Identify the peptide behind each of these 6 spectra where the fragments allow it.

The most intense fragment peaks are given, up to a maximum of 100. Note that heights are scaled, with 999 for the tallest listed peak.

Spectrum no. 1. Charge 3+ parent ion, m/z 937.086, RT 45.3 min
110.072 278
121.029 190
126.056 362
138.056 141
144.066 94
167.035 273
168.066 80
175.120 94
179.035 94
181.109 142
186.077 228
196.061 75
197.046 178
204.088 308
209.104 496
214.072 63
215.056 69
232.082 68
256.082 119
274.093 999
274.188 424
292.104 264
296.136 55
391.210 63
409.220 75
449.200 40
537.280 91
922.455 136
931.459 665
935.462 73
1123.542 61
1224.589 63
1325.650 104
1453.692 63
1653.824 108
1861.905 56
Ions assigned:
- 110.072: Imm-H
- 138.056: HexNAc fragment
- 144.066: HexNAc fragment
- 168.066: HexNAc-2H2O
- 175.120: y1
- 181.109: a2
- 186.077: HexNAc-H2O
- 204.088: HexNAc
- 209.104: b2
- 274.093: NeuAc-H2O
- 274.188: y2
- 292.104: NeuAc
- 296.136: b3
- 391.210: b4-H2O
- 409.220: b4
- 537.280: b5
- 931.459: Y0++
- 935.462: y9
- 1123.542: y11
- 1224.589: y12
- 1325.650: y13
- 1453.692: y14
- 1653.824: y16
- 1861.905: Y0
Proposed peptide: HASLQTTSTGSGPFTDVR + O-linked sugar of composition HexNAc1Hex1NeuAc2 (+947.323 Da) (site open) (confidence 90%)

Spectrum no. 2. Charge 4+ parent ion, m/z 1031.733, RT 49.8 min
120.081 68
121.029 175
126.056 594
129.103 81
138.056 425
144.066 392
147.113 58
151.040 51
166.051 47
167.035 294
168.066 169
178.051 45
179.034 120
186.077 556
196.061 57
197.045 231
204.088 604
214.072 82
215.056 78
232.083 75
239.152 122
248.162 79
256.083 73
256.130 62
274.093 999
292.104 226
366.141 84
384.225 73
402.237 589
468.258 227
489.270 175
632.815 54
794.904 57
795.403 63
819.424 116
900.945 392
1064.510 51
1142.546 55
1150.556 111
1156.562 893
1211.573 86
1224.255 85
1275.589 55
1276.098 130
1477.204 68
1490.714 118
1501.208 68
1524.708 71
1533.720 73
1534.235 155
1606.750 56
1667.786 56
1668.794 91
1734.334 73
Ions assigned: no assignments
Proposed peptide: unidentified

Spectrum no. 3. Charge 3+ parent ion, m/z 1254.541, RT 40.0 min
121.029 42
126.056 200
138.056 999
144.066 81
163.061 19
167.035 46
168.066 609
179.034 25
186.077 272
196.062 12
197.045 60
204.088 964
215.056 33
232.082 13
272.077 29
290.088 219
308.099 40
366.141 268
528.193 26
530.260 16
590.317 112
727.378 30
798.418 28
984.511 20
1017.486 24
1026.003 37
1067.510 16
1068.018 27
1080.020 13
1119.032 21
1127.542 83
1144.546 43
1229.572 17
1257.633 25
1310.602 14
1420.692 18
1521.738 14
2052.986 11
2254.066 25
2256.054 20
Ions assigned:
- 138.056: HexNAc fragment
- 144.066: HexNAc fragment
- 168.066: HexNAc-2H2O
- 186.077: HexNAc-H2O
- 204.088: HexNAc
- 366.141: HexHexNAc
- 528.193: Hex2HexNAc
- 530.260: b5
- 590.317: y6
- 727.378: y7
- 798.418: y8
- 984.511: y10
- 1026.003: Y0++
- 1127.542: Y1++
- 1144.546: y11
- 1257.633: y12
- 1420.692: y13
- 1521.738: y14
- 2254.066: Y1
Proposed peptide: SSLNQTYIC(+57.02)SVAHPASSTK carrying about 1711 Da of N-glycan of unsettled composition (confidence 90%)

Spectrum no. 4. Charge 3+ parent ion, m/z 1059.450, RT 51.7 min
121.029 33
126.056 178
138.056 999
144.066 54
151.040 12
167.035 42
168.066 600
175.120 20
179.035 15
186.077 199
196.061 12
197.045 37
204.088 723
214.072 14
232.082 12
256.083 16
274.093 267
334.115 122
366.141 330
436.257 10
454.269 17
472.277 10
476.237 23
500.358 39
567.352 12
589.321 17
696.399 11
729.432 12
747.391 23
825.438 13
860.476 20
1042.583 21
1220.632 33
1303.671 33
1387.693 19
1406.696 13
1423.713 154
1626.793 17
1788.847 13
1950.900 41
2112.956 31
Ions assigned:
- 138.056: HexNAc fragment
- 144.066: HexNAc fragment
- 168.066: HexNAc-2H2O
- 175.120: y1
- 186.077: HexNAc-H2O
- 204.088: HexNAc
- 274.093: NeuAc-H2O
- 366.141: HexHexNAc
- 500.358: y4
- 729.432: y6
- 1220.632: Y0
- 1423.713: Y1
- 1626.793: Y2
- 1788.847: Y3
- 1950.900: Y4
- 2112.956: Y5
Proposed peptide: NFTENDLLVR with an N-glycan of about 1955 Da, composition not settled, taking the precursor as the M+1 isotope peak (confidence 90%)

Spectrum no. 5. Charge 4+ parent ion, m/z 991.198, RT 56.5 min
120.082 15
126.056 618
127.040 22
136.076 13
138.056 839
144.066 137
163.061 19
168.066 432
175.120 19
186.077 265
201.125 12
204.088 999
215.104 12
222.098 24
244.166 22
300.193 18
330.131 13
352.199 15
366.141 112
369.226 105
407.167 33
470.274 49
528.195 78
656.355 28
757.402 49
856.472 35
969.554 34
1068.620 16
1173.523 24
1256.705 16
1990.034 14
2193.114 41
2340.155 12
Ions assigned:
- 120.082: Imm-F
- 138.056: HexNAc fragment
- 144.066: HexNAc fragment
- 168.066: HexNAc-2H2O
- 175.120: y1
- 186.077: HexNAc-H2O
- 201.125: internal TV
- 204.088: HexNAc
- 352.199: y3-NH3
- 366.141: HexHexNAc
- 369.226: y3
- 470.274: y4
- 528.195: Hex2HexNAc
- 656.355: y5
- 757.402: y6
- 856.472: y7
- 969.554: y8
- 1068.620: y9
- 1256.705: y11
- 1990.034: Y0
- 2193.114: Y1
Proposed peptide: FINETESTVIVTWTPPR carrying about 1972 Da of N-glycan of unsettled composition (confidence 90%)

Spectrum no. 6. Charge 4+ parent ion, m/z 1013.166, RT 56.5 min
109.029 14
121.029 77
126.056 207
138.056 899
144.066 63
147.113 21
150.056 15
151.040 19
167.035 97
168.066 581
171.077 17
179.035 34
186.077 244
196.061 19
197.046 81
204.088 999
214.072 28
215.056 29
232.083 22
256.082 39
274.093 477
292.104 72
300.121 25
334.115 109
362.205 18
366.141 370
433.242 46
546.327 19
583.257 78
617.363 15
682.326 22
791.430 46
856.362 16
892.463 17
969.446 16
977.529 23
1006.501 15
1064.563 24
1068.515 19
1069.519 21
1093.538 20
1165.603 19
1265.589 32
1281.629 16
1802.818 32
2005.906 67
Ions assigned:
- 138.056: HexNAc fragment
- 144.066: HexNAc fragment
- 147.113: y1
- 168.066: HexNAc-2H2O
- 186.077: HexNAc-H2O
- 204.088: HexNAc
- 274.093: NeuAc-H2O
- 292.104: NeuAc
- 362.205: y3
- 366.141: HexHexNAc
- 433.242: y4
- 546.327: y5
- 617.363: y6
- 791.430: y8
- 977.529: y10
- 1064.563: y11
- 1165.603: y12
- 1802.818: Y0
- 2005.906: Y1
Proposed peptide: DFN(+2245.80)C(+57.02)TTSSVSSALANTK picked at isotope +1 (confidence 90%)
Share of listed intensity explained: 79%
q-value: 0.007

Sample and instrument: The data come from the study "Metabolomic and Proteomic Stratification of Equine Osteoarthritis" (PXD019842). The specimen is from Equus caballus. The sample was digested using trypsin. The instrument used was Q Exactive.